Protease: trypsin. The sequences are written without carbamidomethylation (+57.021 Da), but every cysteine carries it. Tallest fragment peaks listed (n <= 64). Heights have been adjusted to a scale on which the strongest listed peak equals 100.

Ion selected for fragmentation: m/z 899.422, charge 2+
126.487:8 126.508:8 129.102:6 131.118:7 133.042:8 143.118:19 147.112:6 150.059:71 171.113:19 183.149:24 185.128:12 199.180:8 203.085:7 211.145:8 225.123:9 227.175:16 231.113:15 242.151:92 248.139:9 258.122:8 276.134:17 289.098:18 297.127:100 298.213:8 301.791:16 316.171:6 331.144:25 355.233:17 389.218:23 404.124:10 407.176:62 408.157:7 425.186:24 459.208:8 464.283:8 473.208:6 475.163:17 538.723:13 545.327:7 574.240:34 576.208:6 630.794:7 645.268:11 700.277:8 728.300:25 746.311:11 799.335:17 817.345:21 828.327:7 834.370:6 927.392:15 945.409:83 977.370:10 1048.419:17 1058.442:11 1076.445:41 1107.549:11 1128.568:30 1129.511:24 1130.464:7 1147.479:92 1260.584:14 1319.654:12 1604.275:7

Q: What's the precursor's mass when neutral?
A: That works out to 1796.829 Da: (m/z − 1.00728) × 2.

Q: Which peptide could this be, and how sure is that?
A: VNMQDASAQMALLQFM (prob. 99%)

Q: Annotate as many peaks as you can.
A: y1 +M at 150.06, y2 +F at 297.13, y3 +Q at 425.19, b7 at 746.31, b8 +A at 817.35, b9 +Q at 945.41, b10 +M at 1076.45, b11 +A at 1147.48, b12 +L at 1260.58, y3-H2O at 407.18, y3-NH3 at 408.16, b7-H2O at 728.30, b8-H2O at 799.34, b9-H2O at 927.39, b10-H2O at 1058.44, b11-NH3 at 1130.46, internal AL at 185.13, internal LL-CO at 199.18, internal MA at 203.09, internal LL at 227.18, internal LQ at 242.15, internal QF-CO at 248.14, internal QF at 276.13, internal ALL at 298.21, internal MAL at 316.17, internal AQM at 331.14, internal LLQ at 355.23, internal LQF at 389.22

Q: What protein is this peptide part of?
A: Aconitate hydratase, mitochondrial (SMACR_05601, A0A8S8ZDA9), residues 110 to 125.

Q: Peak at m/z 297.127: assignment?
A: The peak at m/z 297.127 is the ion y2, which here means the last 2 residues (FM), charge 1+.

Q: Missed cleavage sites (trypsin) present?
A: Zero missed sites.